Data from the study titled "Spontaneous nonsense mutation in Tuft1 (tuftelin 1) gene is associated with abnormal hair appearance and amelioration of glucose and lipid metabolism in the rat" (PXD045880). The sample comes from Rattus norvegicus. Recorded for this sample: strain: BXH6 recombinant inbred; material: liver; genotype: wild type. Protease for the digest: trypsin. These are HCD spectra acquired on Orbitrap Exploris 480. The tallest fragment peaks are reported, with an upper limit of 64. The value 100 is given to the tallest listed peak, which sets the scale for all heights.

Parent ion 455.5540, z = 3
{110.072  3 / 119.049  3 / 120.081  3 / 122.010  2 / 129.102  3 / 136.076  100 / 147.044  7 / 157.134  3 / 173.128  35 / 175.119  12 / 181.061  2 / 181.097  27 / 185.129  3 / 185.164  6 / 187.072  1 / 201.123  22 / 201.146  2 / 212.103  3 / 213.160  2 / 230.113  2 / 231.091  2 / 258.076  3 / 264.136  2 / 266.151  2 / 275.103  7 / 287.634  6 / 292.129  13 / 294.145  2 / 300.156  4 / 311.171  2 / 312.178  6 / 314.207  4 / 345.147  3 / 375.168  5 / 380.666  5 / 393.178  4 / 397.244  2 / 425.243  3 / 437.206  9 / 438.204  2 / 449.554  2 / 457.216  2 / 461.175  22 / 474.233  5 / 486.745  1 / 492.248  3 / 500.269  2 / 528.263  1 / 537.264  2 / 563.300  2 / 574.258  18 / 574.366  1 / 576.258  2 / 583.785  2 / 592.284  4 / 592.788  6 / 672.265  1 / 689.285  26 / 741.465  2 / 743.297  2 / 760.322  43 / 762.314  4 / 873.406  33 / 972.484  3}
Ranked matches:
  YQTVIADIC(+45.99)HR	near certain, 99%
PTMs: methylthio (MMTS) blocking on C9; Theoretical neutral mass: 1363.6377 Da; Explained intensity: 84%; Bonds covered: 9 of 10; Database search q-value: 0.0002; Order not shown by the fragments: Y1-Q2
Assigned peaks: 110.072: Imm-H, 136.076: Imm-Y, 157.134: internal IA-28, 173.128: internal TV-28, 175.119: y1, 185.129: internal IA, 185.164: internal VI-28, 187.072: internal AD, 201.123: internal TV, 212.103: internal QT-18, 213.160: internal VI, 230.113: internal QT, 231.091: y3(2+), 264.136: a2, 275.103: b2-17, 287.634: y4(2+), 292.129: b2, 300.156: internal IAD, 312.178: y2, 314.207: internal TVI, 345.147: y5(2+), 375.168: b3-18, 380.666: y6(2+), 393.178: b3, 437.206: y7(2+), 449.554: p-18(3+), 461.175: y3, 474.233: b4-18, 486.745: y8(2+), 492.248: b4, 528.263: y9-18(2+), 537.264: y9(2+), 574.258: y4, 592.284: y10-18(2+), 592.788: y10-17(2+), 672.265: y5-17, 689.285: y5, 743.297: y6-17, 760.322: y6, 873.406: y7, 972.484: y8